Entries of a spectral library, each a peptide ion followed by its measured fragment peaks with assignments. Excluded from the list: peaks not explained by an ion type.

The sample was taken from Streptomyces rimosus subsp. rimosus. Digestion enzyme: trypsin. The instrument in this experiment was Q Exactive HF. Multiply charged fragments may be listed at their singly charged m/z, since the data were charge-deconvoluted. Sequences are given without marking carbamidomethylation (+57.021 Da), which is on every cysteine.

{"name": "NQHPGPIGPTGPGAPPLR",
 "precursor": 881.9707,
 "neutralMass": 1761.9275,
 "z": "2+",
 "masses": [175.119,243.109,288.202,362.158,363.142,380.168,482.313,744.375,751.913,760.925,873.470,962.549,1019.563,1229.714,1286.738,1383.777],
 "heights": [64,22,19,150,31,175,59,16,80,56,26,47,114,44,74,999],
 "annotation": ["y1","b2","y2","b3-18","b3-17","b3","y4","b7","y16-18^2","y16^2","precursor-17^2","y10","y11","y13","y14","y15"]}
Certainty: 99%

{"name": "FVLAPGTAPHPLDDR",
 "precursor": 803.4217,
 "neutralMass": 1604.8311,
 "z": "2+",
 "masses": [120.081,141.101,155.080,169.096,175.119,213.160,219.150,226.119,235.121,247.145,256.129,290.146,306.156,360.229,403.269,431.267,561.278,579.293,615.311,752.369,849.422,920.459,1078.530,1157.571,1158.551,1175.583,1246.620,1359.706],
 "heights": [129,19,18,20,89,24,176,103,38,349,25,135,30,223,16,30,44,24,124,21,231,49,92,27,22,999,141,45],
 "annotation": ["imm F","internal-AP-28","internal-PG","internal-AP","y1","internal-VL","a2","internal-APG","internal-PH","b2","internal-PGT","y2","internal-APH","b3","a4","b4","internal-PGTAPH","y11-18^2","y5","y6","y7","y8","y10","y11-18","y11-17","y11","y12","y13"]}
Certainty: 99%